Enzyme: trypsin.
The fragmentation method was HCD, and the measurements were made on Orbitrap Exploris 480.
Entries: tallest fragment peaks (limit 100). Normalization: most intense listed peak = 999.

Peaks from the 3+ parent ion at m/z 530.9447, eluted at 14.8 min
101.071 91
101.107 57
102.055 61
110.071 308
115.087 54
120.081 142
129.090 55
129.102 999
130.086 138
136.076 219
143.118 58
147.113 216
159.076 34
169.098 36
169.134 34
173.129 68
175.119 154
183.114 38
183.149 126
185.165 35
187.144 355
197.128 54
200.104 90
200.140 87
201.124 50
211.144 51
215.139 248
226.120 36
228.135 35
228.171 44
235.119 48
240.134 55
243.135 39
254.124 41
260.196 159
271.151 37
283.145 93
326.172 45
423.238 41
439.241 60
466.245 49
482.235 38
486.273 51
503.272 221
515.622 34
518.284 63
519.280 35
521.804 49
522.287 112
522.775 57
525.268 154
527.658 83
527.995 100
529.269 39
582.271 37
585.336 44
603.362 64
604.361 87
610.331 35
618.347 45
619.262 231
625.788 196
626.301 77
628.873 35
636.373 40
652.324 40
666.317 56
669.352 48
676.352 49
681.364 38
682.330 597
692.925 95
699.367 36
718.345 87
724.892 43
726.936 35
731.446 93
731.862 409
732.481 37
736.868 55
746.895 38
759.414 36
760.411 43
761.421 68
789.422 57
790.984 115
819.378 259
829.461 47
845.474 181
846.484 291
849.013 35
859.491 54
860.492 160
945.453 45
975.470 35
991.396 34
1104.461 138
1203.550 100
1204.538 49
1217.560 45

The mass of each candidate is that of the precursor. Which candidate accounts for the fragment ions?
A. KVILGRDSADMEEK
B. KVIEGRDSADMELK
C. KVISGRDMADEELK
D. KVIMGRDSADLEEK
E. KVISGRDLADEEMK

The answer is C.

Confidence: near certain
Identified fragments: y1-H2O 129.102; y12^2 682.330; y13^2 731.862; y1 147.113; y11^2 625.788; y2 260.196; prec-NH3^3 525.268; y1-NH3 130.086; y4 518.284; immonium E 102.055; a1 101.107; b12^2 666.317; b2-NH3 211.144; b2 228.171; y10^2 582.271